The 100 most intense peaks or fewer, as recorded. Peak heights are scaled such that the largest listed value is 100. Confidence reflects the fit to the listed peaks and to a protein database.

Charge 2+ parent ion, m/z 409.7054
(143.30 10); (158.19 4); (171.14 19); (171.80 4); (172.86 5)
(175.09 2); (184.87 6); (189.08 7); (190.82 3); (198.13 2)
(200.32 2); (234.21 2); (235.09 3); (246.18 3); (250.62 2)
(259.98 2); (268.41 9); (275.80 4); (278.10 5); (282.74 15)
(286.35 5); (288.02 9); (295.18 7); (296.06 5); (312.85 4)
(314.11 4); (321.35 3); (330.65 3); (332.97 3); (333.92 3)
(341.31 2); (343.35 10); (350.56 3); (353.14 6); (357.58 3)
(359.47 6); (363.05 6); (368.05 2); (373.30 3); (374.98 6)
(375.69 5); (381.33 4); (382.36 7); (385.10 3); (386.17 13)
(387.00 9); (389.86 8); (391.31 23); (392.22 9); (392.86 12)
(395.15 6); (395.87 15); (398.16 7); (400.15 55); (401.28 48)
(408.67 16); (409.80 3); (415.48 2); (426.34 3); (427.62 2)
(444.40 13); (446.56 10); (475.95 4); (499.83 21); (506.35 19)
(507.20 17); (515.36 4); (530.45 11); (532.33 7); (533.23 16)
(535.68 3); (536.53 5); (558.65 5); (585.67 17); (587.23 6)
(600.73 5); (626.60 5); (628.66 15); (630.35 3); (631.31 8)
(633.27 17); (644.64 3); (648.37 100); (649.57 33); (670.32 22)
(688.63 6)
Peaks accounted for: 175.09 y1 +R | 246.18 y2 +A | 533.23 y5 +SAE | 648.37 y6 +D | 171.14 b2 +AV | 286.35 b3 +D | 373.30 b4 +S | 444.40 b5 +A | 515.36 y5-18 | 630.35 y6-18 | 426.34 b5-18 | 143.30 a2
Peptide call: AVDSAEAR
P(correct): 98%
Elemental formula: C32H55N11O14; Calculated mass: 817.3930 Da; Precursor mass error: +4.0 ppm; Matched intensity: 22%; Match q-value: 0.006; From protein: Intraflagellar transport protein 27 homolog (IFT27, Q9BW83); Residues: 132-139

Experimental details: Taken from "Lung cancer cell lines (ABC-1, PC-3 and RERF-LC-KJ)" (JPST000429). Organism: Homo sapiens. Sample conditions: strain: RERF-LC-KJ; material: cells; health: lung adenocarcinoma. Protease for the digest: trypsin. Instrument and fragmentation method: LTQ Orbitrap, CID. Fragments were measured at unit resolution, so match them within 0.5 m/z.